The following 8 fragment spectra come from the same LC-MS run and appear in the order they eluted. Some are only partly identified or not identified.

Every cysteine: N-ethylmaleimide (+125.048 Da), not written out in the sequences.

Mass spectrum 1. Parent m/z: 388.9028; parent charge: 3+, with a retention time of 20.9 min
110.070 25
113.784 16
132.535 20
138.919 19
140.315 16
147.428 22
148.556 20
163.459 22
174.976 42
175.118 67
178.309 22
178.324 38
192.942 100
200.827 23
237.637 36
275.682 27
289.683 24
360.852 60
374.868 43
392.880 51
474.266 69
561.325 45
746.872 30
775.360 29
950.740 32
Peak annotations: 175.118 (y1); 474.266 (y4); 237.637 (y4(2+)); 289.683 (b5(2+)); 561.325 (b5-NH3)
Call: RRPPALPTTR
Confidence: 75%

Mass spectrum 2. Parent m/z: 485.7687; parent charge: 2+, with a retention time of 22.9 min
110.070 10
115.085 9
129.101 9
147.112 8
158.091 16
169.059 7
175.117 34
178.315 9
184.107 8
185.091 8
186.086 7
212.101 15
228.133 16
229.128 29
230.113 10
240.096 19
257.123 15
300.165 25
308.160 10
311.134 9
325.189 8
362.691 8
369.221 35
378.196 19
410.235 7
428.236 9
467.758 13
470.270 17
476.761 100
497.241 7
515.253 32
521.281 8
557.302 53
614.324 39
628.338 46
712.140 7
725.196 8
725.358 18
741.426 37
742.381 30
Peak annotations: 175.117 (y1); 369.221 (y3); 470.270 (y4); 557.302 (y5); 628.338 (y6); 741.426 (y7); 230.113 (b2); 158.091 (y1-NH3); 212.101 (b2-H2O); 325.189 (b3-H2O); 476.761 (precursor-H2O(2+))
Call: QTLASTPPR
Confidence: 98%

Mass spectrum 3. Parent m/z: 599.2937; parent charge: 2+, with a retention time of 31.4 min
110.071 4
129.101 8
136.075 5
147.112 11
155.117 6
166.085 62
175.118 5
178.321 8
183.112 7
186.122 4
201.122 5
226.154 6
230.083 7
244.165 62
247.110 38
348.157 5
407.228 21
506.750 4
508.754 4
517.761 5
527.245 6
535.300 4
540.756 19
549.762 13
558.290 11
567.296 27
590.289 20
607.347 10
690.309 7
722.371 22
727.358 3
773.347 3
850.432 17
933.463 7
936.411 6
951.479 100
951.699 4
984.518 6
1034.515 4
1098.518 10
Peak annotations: no ion series assigned
Call: not identified

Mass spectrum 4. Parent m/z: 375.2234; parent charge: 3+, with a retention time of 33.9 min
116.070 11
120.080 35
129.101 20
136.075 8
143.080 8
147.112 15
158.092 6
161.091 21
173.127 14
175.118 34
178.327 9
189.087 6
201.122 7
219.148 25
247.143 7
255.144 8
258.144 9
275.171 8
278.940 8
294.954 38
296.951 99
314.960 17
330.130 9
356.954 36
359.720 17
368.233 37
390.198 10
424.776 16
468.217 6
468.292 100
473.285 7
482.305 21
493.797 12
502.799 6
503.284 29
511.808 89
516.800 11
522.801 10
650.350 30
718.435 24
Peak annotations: 175.118 (y1); 482.305 (y4); 368.233 (y6(2+)); 424.776 (y7(2+)); 468.292 (y8(2+)); 511.808 (y9(2+)); 189.087 (b2); 158.092 (y1-NH3); 255.144 (y2-NH3); 718.435 (y6-NH3); 359.720 (y6-NH3(2+)); 502.799 (y9-H2O(2+)); 161.091 (a2); 173.127 (int SL-CO); 201.122 (int SL)
Call: TSSLPRPLPR
Confidence: 98%

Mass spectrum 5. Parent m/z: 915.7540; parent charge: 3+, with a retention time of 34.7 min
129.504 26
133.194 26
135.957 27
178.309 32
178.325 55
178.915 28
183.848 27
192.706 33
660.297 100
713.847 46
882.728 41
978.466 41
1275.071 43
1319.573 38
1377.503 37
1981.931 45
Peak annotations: 1319.573 (y14); 660.297 (y14(2+)); 1275.071 (y25(2+)); 882.728 (y26(3+)); 713.847 (b13(2+))
Call: VPLQDTTRDESPSPGSDANASDSVGSR
Confidence: 60%

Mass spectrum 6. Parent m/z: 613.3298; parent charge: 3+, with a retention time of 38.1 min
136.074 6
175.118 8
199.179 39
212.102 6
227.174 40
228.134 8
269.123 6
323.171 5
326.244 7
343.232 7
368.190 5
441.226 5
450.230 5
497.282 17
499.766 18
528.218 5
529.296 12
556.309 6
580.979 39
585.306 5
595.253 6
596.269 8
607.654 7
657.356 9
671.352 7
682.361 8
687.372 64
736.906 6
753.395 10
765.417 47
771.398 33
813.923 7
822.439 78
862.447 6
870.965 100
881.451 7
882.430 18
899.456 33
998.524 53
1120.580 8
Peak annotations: no ion series assigned
Call: no peptide assigned

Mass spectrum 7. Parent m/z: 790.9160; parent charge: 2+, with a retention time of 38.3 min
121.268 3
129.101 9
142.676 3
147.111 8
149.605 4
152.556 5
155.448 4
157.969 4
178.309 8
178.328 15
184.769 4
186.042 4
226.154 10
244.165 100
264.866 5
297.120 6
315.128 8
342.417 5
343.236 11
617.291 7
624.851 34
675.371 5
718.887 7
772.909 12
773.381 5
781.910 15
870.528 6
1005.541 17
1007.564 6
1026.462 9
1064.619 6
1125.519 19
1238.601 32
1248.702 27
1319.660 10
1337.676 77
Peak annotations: no ion series assigned
Call: no peptide assigned

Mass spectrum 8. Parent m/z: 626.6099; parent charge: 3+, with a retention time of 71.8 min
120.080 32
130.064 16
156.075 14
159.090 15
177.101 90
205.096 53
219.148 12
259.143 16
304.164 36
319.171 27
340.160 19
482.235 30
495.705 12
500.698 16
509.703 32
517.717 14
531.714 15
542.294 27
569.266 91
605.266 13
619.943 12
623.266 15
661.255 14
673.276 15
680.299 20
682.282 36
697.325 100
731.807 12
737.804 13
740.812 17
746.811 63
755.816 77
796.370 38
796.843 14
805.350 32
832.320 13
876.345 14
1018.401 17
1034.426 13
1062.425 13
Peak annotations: no ion series assigned
Call: unknown

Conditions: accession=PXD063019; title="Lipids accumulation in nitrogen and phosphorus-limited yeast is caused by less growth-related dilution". Organisms in this study: Yarrowia lipolytica and Rhodotorula toruloides. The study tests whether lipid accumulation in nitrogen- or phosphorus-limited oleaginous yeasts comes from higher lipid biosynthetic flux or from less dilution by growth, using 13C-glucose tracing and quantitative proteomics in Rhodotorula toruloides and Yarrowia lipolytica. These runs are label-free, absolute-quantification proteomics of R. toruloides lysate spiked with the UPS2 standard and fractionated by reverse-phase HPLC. Recorded for this sample: strain: IFO0880; material: cells; method: label-free data-dependent acquisition, Orbitrap Fusion Lumos. Digestion enzyme: trypsin. MS/MS fragmentation: HCD.